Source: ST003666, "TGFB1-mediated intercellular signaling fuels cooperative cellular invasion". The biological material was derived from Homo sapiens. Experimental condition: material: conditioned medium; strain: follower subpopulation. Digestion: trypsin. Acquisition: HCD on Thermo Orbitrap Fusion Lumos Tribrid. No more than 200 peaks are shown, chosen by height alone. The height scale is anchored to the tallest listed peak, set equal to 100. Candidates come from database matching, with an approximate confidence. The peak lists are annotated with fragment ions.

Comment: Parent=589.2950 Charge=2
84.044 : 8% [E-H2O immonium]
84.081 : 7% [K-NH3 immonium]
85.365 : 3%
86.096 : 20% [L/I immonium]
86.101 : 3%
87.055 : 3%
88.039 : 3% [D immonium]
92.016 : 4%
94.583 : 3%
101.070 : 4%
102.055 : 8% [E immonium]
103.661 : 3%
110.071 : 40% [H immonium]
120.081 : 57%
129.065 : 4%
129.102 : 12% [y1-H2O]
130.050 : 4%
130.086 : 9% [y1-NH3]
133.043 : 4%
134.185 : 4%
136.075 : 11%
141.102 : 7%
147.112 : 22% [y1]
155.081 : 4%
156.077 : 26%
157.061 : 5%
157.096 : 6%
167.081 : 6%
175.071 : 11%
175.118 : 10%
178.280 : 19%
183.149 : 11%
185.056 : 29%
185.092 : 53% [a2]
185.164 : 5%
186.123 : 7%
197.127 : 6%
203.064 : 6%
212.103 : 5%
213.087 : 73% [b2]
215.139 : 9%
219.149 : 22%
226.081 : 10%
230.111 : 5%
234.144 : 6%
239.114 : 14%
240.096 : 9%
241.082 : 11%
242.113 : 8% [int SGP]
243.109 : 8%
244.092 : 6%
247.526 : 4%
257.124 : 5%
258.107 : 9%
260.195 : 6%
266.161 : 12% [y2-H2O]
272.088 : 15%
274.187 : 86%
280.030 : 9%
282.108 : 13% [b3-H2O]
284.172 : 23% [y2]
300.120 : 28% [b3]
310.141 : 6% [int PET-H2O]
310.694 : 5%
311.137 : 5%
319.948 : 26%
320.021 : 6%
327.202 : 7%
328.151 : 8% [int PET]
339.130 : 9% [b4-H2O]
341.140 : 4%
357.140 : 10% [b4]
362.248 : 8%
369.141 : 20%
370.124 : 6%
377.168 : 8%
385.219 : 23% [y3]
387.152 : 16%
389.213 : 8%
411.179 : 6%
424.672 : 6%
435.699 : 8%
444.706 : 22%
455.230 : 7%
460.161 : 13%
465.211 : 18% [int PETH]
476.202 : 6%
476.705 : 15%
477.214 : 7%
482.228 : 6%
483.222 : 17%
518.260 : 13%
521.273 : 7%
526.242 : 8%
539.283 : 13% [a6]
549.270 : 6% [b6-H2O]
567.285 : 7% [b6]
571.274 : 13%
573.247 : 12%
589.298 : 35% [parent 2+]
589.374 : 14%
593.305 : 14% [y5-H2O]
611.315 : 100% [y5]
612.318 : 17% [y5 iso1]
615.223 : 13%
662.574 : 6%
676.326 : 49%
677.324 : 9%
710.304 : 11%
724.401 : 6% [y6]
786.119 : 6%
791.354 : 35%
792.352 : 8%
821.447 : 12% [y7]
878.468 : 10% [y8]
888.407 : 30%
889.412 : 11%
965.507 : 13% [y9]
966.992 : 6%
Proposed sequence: PDSGPLPETHK
Match confidence: 99%
Modified residues: none
Precursor error: -1.7 ppm
Intensity explained: 40%
Bond coverage: 8 of 10
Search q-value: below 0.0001
Organism: Homo sapiens
Residues whose order the peaks leave open: P1-D2, P7-E8